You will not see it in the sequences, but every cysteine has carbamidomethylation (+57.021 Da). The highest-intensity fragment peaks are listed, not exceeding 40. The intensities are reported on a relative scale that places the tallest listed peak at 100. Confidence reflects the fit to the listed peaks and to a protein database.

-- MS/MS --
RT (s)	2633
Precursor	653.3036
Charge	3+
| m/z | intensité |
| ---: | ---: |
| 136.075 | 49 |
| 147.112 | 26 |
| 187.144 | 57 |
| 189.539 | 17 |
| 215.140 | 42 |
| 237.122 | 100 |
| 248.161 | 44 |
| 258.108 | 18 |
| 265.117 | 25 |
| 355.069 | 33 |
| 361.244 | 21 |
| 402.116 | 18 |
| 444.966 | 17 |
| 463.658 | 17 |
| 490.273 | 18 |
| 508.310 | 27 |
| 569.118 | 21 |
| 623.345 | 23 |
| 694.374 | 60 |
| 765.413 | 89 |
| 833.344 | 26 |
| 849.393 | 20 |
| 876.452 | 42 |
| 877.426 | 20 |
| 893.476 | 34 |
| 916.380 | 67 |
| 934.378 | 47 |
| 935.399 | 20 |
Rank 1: TYGAHSSETMQAADFLTK, 99%
Mods: none | Calculated monoisotopic mass: 1956.8887 Da | Precursor error: +0.1 ppm | Matched intensity: 80% | Backbone bonds with an ion: 11 of 17 | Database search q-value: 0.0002 | Protein: Nephrocystin 3-like N-terminal domain-containing protein (ASPBRDRAFT_162737, A0A1L9U5M6) | Location: 867-884 | Species: Aspergillus brasiliensis | Neutral mass: 1956.889 Da
Ion assignments:
136.08,immonium Y
147.11,y1
187.14,int. LT-CO
215.14,int. LT
237.12,a2
248.16,y2
258.11,int. AAD
265.12,b2
361.24,y3
508.31,y4
623.35,y5
694.37,y6
765.41,y7
833.34,b8
876.45,y8-NH3
893.48,y8
916.38,b9-H2O
934.38,b9

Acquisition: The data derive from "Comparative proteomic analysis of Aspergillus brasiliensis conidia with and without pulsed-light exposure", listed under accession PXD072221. Organism: Aspergillus brasiliensis CBS 101740. Recorded for this sample: strain: CBS 101740; material: conidia; treatment: pulsed light; dose: 1.24 J/cm2. Proteolytic enzyme: trypsin. Note that the instrument was Q Exactive HF.